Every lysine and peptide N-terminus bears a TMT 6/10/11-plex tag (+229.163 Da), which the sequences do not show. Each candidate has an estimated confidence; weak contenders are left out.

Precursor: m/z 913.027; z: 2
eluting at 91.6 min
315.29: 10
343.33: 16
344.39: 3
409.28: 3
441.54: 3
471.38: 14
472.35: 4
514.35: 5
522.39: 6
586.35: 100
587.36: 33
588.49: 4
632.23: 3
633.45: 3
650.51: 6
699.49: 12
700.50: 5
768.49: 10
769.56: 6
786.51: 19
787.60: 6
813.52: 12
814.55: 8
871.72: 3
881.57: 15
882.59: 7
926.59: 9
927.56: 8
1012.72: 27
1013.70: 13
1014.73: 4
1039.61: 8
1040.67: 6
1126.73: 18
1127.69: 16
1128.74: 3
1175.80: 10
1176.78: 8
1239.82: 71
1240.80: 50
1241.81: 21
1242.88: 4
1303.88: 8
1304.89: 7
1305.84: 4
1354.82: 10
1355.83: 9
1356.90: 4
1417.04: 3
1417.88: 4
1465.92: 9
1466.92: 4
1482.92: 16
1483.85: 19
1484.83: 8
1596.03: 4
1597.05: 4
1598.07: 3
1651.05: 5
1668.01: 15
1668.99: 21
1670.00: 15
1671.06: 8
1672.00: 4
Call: IQDLSLLYQLFSR
Certainty: 99%
Next best: nothing close
Modified residues: only the fixed ones
Formula: C82[13C]4H138N19[15N]O23
Theoretical neutral mass: 1824.0348 Da
Share of listed intensity explained: 76%
Cleavages seen: 11 of 12
Source protein: Cullin-4B (CUL4B, Q13620)
Taxon: Homo sapiens
Measured neutral mass: 1824.039 Da
Order not shown by the fragments: F11-S12
Assigned peaks:
a1: 315.29
b1: 343.33
y3: 409.28
b2: 471.38
b2 13C: 472.35
y4: 522.39
b3: 586.35
b3 13C: 587.36
y5-17: 633.45
y5: 650.51
b4: 699.49
b4 13C: 700.50
b5-18: 768.49
b5: 786.51
b5 13C: 787.60
y6: 813.52
y6 13C: 814.55
a6: 871.72
b6-18: 881.57
y7: 926.59
b7: 1012.72
b7 13C: 1013.70
y8: 1039.61
y8 13C: 1040.67
y9: 1126.73
y9 13C: 1127.69
b8: 1175.80
b8 13C: 1176.78
y10: 1239.82
y10 13C: 1240.80
b9: 1303.88
b9 13C: 1304.89
y11: 1354.82
y11 13C: 1355.83
b10: 1417.04
y12-17: 1465.92
y12-17 13C: 1466.92
y12: 1482.92
b12: 1651.05

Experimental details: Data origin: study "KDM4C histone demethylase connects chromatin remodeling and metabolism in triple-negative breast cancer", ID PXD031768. Biological source: Homo sapiens. Sample details: extract: KDM4C chromatin immunoprecipitation (RIME). Proteins were subjected to digestion with trypsin. The mass spectrometer used was LTQ Orbitrap Velos, with CID as the fragmentation method. MS2 resolution: low (0.5 m/z tolerance).